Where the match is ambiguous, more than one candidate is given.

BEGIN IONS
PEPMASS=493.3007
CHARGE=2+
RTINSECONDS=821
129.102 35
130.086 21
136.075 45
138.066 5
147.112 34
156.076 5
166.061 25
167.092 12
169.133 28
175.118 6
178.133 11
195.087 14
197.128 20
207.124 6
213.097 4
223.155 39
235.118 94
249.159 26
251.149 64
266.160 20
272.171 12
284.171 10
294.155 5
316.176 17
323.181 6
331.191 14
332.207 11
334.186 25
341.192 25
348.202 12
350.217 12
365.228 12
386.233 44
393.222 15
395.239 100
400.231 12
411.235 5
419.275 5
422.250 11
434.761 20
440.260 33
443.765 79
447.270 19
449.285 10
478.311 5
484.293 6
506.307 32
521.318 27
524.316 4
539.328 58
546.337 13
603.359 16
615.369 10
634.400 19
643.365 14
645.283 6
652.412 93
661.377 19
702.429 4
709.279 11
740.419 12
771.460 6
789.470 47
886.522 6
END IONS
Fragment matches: 147.112: y(1) +K, 284.171: y(2) +H, 341.192: y(3) +G, 440.260: y(4) +V, 539.328: y(5) +V, 652.412: y(6) +L, 789.470: y(7) +H, 395.239: y(7)++, 886.522: y(8) +P, 443.765: y(8)++, 197.128: b(2) +VP, 334.186: b(3) +H, 447.270: b(4) +L, 546.337: b(5) +V, 702.429: b(7) +VG, 129.102: y(1)-H2O, 130.086: y(1)-NH3, 266.160: y(2)-H2O, 323.181: y(3)-H2O, 422.250: y(4)-H2O, 316.176: b(3)-H2O, 169.133: a(2), 419.275: a(4), 484.293: prec-H2O++, 167.092: int. GH-CO, 195.087: int. GH, 207.124: int. PH-CO, 223.155: int. HL-CO, 235.118: int. PH, 251.149: int. HL, 294.155: int. VGH, 348.202: int. PHL, 350.217: int. HLV, 393.222: int. VVGH, 449.285: int. HLVV, 603.359: int. PHLVVG
Top hit: VPHLVVGHK - almost certain
Monoisotopic mass: 984.5869 Da
Error: -0.0 ppm
Share of listed intensity explained: 71%
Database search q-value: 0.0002
Taxon: Saccharomyces cerevisiae
Neutral mass: 984.587 Da

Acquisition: Origin (species): Saccharomyces cerevisiae. Conditions of this sample: strain: BY4742 derivative; material: purified oligosaccharyltransferase complex; genotype: OST3 complex only (ost6 deletion, OST3 overexpression, OST4-1D4 tag); extract: tryptic peptides, EndoH deglycosylated. Digestion of the proteins employed trypsin. Note that the data were acquired on Q Exactive with HCD fragmentation.